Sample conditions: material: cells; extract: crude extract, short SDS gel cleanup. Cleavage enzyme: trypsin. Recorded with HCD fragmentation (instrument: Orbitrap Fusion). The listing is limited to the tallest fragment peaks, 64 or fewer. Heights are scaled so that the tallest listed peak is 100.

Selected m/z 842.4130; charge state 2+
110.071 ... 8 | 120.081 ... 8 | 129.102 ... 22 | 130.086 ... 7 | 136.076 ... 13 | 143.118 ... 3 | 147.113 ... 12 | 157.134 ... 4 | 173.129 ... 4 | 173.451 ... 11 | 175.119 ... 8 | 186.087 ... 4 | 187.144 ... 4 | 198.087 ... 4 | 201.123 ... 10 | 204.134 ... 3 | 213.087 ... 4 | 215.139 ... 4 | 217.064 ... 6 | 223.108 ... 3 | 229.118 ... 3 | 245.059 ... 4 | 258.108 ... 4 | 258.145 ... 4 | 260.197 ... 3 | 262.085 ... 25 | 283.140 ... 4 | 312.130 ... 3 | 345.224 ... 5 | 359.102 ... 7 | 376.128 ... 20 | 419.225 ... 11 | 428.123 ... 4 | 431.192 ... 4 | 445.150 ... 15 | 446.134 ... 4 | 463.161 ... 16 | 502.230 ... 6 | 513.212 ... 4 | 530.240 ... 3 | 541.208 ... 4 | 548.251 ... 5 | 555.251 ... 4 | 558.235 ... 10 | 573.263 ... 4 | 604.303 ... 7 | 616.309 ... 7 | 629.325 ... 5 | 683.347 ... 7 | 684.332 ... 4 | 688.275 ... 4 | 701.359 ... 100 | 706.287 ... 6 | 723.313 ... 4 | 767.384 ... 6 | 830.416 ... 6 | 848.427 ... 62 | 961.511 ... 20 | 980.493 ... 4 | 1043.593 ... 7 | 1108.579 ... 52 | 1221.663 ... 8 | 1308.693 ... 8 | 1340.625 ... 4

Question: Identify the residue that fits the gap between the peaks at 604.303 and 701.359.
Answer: The observed gap, 97.056, agrees with the residue mass of proline (P), 97.053.

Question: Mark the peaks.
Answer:
y1 +K 147.113
y4 +GSQ 419.225
y6 +GQ 604.303
y7 +P 701.359
y8 +F 848.427
y9 +I 961.511
y10 +F 1108.579
y11 +I 1221.663
y12 +S 1308.693
b2 +M[Oxidation]N 262.085
b3 +N 376.128
b4 +S 463.161
b6 +IF 723.313
y1-H2O 129.102
y1-NH3 130.086
y2-NH3 258.145
y7-H2O 683.347
y7-NH3 684.332
y8-H2O 830.416
b2-CH4SO 198.087
b2-NH3 245.059
b3-CH4SO 312.130
b3-NH3 359.102
b4-H2O 445.150
b4-NH3 446.134
b5-H2O 558.235
b6-NH3 706.287
int(SI-CO) 173.129
int(GQ) 186.087
int(SI) 201.123
int(PGQ) 283.140
int(PGQGSQ) 555.251
immonium F 120.081

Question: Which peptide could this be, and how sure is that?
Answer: M[Oxidation]NNSIFIFPGQGSQK - 0.99

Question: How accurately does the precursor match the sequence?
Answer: The m/z calculates to 842.4116, so the error is +1.7 ppm.

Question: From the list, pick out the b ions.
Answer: b2, b3, b4 and b6.

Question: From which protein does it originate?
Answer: Malonyl CoA-acyl carrier protein transacylase (fabD, A0AA86AM15, Sulfurospirillum multivorans), residues 1 to 15.